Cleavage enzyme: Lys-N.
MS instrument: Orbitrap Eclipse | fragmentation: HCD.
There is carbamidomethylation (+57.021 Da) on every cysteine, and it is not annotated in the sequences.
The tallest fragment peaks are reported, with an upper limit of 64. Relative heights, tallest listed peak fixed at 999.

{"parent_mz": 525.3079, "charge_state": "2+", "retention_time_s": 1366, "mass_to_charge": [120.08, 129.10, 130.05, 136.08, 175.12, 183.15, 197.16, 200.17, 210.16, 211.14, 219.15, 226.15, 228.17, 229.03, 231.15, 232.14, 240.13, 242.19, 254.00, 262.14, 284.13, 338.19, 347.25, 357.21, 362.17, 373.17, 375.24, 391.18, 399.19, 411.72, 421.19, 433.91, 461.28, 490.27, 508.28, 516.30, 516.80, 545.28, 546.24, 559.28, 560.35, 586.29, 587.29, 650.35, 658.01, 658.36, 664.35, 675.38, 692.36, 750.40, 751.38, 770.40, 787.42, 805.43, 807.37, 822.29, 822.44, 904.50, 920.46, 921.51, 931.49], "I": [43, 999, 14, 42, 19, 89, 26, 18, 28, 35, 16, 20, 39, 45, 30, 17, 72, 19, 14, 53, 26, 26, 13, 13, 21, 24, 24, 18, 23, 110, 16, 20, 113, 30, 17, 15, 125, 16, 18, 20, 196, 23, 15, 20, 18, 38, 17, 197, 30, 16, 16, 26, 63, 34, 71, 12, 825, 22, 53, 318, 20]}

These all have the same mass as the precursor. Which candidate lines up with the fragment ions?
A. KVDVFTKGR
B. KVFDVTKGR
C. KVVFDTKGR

B, peptide KVFDVTKGR.

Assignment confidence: 0.99
Annotated peaks: F immonium at 120.08 | y1+ at 175.12 | a2+ at 200.17 | b2-H2O+ at 210.16 | b2-NH3+ at 211.14 | b2+ at 228.17 | y2+ at 232.14 | y6++ at 338.19 | a3+ at 347.25 | b3+ at 375.24 | y7++ at 411.72 | y4+ at 461.28 | b4+ at 490.27 | prec-NH3++ at 516.80 | y5+ at 560.35 | y6+ at 675.38 | y7+ at 822.44 | y8+ at 921.51